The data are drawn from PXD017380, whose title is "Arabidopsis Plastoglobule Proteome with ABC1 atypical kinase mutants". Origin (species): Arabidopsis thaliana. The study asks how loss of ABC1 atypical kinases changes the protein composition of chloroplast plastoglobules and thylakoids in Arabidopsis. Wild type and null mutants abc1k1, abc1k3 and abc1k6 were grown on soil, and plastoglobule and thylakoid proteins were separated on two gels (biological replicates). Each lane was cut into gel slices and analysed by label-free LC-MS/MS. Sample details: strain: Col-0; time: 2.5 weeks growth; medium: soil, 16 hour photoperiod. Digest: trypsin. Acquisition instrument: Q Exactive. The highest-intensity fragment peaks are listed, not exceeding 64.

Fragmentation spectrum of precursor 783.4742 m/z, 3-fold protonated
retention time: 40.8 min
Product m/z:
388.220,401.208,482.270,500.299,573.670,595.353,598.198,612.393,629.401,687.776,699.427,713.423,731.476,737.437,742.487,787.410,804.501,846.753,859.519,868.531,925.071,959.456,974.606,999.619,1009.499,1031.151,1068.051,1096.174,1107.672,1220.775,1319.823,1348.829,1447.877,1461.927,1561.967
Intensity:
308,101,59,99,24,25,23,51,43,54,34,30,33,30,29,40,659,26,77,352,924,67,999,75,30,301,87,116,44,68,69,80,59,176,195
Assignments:
ion	m/z
y4	388.220
y6	629.401
y7	742.487
y10	999.619
y13(2+)	699.427
y15(2+)	804.501
y16(2+)	868.531
y17(2+)	925.071
y18(2+)	974.606
y19(2+)	1031.151
b4	401.208
y16-H2O(2+)	859.519
b6-H2O	595.353
Sequence: ASEIVLQPIREISGLIKLPGSK [50%]; or ASEIVIQPIREISGLIKLPGSK [50%]
Measured neutral mass: 2347.401 Da